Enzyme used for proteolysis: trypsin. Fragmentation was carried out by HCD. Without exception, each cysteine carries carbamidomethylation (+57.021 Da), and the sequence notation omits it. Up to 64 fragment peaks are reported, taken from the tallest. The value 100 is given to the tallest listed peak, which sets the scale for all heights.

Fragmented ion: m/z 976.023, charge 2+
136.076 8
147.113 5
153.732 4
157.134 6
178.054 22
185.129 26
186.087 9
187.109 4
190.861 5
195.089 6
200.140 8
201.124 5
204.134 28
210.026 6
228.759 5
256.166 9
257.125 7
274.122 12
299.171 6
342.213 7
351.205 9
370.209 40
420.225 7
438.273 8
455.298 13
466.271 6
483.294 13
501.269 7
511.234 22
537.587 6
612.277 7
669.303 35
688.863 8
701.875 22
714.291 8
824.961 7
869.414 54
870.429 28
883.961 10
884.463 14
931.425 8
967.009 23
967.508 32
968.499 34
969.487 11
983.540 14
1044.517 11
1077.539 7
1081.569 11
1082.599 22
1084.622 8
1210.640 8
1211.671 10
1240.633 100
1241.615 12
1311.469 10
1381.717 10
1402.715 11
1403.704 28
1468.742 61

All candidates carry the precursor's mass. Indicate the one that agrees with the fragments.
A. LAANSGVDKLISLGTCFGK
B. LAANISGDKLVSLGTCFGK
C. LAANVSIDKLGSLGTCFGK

Option B.

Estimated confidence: 0.99
Annotation: 147.11 y1, 157.13 a2, 185.13 b2, 186.09 internal AN, 187.11 y2-NH3, 201.12 internal IS, 204.13 y2, 256.17 b3, 257.13 internal AAN, 299.17 internal ANI, 342.21 a4, 351.21 y3, 370.21 b4, 455.30 a5, 466.27 b5-NH3, 483.29 b5, 511.23 y4, 612.28 y5, 669.30 y6, 869.41 y8, 883.96 y17++, 884.46 y17++ M+1, 967.01 parent-H2O++, 967.51 parent-NH3++, 968.50 y9, 1081.57 y10, 1381.72 y13, 1468.74 y14